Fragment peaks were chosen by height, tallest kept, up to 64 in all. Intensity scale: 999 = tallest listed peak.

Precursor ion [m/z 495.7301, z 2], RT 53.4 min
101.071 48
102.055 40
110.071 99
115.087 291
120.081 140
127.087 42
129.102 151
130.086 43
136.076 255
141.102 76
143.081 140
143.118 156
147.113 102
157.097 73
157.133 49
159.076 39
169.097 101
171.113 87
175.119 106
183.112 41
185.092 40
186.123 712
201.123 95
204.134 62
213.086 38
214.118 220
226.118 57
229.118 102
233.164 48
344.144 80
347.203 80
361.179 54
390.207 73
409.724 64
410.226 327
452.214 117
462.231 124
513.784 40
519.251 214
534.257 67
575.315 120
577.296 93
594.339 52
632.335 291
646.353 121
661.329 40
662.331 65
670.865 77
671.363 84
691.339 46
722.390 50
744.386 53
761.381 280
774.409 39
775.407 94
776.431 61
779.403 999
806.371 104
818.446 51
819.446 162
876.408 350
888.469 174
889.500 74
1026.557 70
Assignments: 147.113: y1, 204.134: y2, 577.296: y5, 691.339: y6, 806.371: y7, 452.214: y8^2, 185.092: b2, 129.102: y1-H2O, 130.086: y1-NH3, 186.123: y2-H2O, 462.231: y4-H2O, 157.097: a2, 102.055: Imm-E, 120.081: Imm-F
Best match: SPDNPFEGK (0.90)
Modifications: none | Chemical formula: C43H63N11O16 | Precursor mass error: +0.2 ppm | Measured neutral mass: 989.446 Da | Order taken from the database: P5-E7

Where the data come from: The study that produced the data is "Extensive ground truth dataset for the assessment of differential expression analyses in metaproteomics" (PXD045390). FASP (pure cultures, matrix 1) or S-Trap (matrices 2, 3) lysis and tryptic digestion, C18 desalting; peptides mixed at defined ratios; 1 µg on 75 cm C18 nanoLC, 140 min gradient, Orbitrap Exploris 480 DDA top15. Proteins were subjected to digestion with trypsin. MS instrument: Orbitrap Exploris 480 | fragmentation: HCD.